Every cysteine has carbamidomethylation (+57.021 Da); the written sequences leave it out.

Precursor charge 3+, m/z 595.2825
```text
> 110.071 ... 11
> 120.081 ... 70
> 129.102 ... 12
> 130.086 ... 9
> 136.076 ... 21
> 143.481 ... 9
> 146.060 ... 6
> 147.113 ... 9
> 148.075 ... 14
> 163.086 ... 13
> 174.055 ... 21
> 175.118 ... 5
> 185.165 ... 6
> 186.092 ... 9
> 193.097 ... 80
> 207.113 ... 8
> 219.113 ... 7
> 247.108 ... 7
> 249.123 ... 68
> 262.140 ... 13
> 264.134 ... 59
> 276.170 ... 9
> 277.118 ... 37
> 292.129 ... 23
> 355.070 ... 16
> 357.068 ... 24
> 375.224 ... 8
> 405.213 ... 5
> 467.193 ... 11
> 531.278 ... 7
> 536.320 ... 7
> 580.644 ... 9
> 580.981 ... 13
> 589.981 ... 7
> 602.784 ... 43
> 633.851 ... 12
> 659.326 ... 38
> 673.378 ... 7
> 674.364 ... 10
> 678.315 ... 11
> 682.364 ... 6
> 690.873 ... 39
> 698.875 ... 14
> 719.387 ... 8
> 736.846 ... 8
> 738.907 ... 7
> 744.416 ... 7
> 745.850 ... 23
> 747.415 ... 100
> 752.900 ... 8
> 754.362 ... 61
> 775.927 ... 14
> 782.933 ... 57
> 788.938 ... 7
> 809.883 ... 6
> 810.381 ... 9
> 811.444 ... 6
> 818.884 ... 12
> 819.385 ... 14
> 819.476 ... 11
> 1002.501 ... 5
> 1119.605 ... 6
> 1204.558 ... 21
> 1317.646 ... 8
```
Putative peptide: FEW[Trp->Kynurenin]LSDEEAHFNKK [0.90]
PTMs: oxidation to kynurenine on W3
Calculated mass: 1782.8213 Da
Precursor mass error: +2.4 ppm
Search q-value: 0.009
Source protein: Mitotic chromosome and X-chromosome-associated protein mix-1 (mix-1, Q09591)
Location: 953-966
Neutral mass: 1782.826 Da
Stretches of unproven order: S5-D6, F11-K13
Fragment annotation: 147.11 (y1); 536.32 (y4); 673.38 (y5); 744.42 (y6); 1002.50 (y8); 1204.56 (y10); 602.78 (y10++); 1317.65 (y11); 659.33 (y11++); 754.36 (y12++); 818.88 (y13++); 277.12 (b2); 467.19 (b3); 129.10 (y1-H2O); 130.09 (y1-NH3); 745.85 (y12-NH3++); 809.88 (y13-H2O++); 249.12 (a2); 110.07 (Imm-H); 120.08 (Imm-F); 810.38 (y13-H2O++ isotope); 819.39 (y13++ isotope)

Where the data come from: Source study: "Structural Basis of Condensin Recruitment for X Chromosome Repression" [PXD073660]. The specimen is from Caenorhabditis elegans. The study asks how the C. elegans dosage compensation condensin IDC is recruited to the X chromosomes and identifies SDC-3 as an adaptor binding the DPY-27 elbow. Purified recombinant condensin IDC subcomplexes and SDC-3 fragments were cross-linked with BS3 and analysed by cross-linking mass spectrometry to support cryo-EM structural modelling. Recombinant proteins cross-linked with 0.5 mM BS3, cross-linked bands excised from SDS-PAGE, in-gel trypsin digest; Vanquish Neo with 50 cm µPAC Neo column, 60 min gradient; Orbitrap Ascend DDA, stepped HCD. The sample: treatment: BS3 cross-linking; dose: 0.5 mM BS3; extract: in-gel trypsin digest of cross-linked bands. Proteins were cut into peptides with trypsin. What were the spectra measured on? Orbitrap Ascend.